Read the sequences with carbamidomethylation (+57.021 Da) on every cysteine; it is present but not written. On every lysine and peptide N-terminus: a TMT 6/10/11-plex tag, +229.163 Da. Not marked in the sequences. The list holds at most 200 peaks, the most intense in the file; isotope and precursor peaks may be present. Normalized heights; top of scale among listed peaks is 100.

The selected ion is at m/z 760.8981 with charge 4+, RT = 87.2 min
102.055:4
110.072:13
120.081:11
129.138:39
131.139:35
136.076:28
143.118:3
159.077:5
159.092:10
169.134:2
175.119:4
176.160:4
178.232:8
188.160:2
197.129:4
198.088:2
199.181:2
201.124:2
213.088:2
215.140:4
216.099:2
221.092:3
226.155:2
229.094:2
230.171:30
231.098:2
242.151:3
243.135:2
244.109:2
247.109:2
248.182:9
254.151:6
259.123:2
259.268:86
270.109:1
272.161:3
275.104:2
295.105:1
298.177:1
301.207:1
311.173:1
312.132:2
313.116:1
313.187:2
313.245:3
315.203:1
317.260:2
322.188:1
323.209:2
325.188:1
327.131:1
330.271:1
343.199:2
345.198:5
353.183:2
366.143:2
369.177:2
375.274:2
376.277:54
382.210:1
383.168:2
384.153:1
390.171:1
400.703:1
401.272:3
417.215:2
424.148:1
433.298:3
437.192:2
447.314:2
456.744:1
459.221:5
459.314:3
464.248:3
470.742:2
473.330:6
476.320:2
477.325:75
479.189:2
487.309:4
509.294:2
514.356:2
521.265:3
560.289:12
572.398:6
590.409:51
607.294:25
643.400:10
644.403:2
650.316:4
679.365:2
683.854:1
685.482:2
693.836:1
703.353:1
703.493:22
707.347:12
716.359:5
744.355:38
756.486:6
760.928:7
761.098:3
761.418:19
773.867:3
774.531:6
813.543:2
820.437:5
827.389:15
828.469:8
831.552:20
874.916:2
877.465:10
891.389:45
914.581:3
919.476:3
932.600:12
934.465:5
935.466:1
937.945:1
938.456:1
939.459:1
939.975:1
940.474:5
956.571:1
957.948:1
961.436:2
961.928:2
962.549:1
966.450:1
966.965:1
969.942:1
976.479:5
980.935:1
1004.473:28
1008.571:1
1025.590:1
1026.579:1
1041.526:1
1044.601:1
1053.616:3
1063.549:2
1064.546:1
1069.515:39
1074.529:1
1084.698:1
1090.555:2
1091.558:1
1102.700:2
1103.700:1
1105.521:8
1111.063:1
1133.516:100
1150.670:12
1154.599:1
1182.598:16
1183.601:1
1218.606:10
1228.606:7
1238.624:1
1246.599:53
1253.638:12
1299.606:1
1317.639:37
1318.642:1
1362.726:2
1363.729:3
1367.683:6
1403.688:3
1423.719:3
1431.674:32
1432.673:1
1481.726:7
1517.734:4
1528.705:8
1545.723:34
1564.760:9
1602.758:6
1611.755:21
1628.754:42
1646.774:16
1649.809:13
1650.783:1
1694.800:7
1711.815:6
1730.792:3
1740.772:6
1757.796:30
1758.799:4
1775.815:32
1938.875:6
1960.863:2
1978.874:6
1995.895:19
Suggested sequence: DFDHM(+15.99)LEIANNTEYGLTGALLTK
Confidence: 99%
Calculated mass: 3039.5629 Da | Precursor error: +0.1 ppm | Explained intensity: 72% | Bond coverage: 21 of 22 | Protein's organism: Bacillus subtilis | Observed mass: 3039.563 Da
Fragment matches:
* 1133.52 = b(7)
* 477.33 = y(2)
* 376.28 = y(1)
* 1246.60 = b(8)
* 590.41 = y(3)
* 891.39 = b(5)
* 1628.75 = b(12)-H2O
* 1069.52 = b(7)-CH4SO
* 129.14 = reporter ion
* 744.36 = b(4)
* 1317.64 = b(9)
* 131.14 = reporter ion
* 1545.72 = b(11)
* 1431.67 = b(10)
* 1775.82 = b(13)
* 1757.80 = b(13)-H2O
* 230.17 = intact tag
* 136.08 = immonium Y
* 1004.47 = b(6)
* 607.29 = b(3)
* 703.49 = y(4)
* 831.55 = y(6)
* 1995.90 = b(15)
* 1182.60 = b(8)-CH4SO
* 1646.77 = b(12)
* 827.39 = b(5)-CH4SO
* 110.07 = immonium H
* 932.60 = y(7)
* 1253.64 = b(9)-CH4SO
* 120.08 = immonium F
* 1218.61 = a(8)
* 1105.52 = b(17)²⁺
* 1528.71 = b(11)-NH3
* 1481.73 = b(11)-CH4SO
* 572.40 = y(3)-H2O
* 774.53 = y(5)
* 1367.68 = b(10)-CH4SO
* 254.15 = int(GLT-H2O)
* 1938.88 = b(14)
* 1711.82 = b(13)-CH4SO
* 1978.87 = b(15)-NH3
* 940.47 = b(6)-CH4SO
* 716.36 = a(4)
* 159.08 = int(TG)
* 976.48 = a(6)
* 345.20 = b(1)
* 1758.80 = b(13)-H2O+i
* 197.13 = int(LT-H2O)
* 1517.73 = a(11)
* 650.32 = b(9)-H2O²⁺
* 215.14 = int(LT)
* 102.06 = immonium E
* 272.16 = int(GLT)
* 1403.69 = a(10)
* 221.09 = int(YG)
* 459.31 = y(2)-H2O
* 242.15 = int(GAL)
* 914.58 = y(7)-H2O
* 229.09 = int(NN)
* 813.54 = y(6)-H2O
* 961.44 = b(14)-NH3²⁺
* 1102.70 = y(9)
* 198.09 = int(NT-H2O)
* 231.10 = int(TE)
* 685.48 = y(4)-H2O
* 243.14 = int(LE)
* 343.20 = int(LTGA)
* 437.19 = b(5)-H2O²⁺
* 213.09 = int(TE-H2O)
* 216.10 = int(NT)
* 1084.70 = y(9)-H2O
* 390.17 = int(M(+15.99)LE)
* 969.94 = b(14)²⁺
* 1183.60 = b(8)-CH4SO+i
* 1318.64 = b(9)+i
* 1432.67 = b(10)+i
* 1103.70 = y(9)+i

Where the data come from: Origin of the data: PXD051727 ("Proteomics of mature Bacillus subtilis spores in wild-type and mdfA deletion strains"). Material from Bacillus subtilis PY79 was analysed. Sample conditions: strain: PY79; material: mature spores; extract: high pH reversed-phase peptide fraction; fraction: 4. Peptides were produced with trypsin as the protease. Instrument used: Orbitrap Fusion.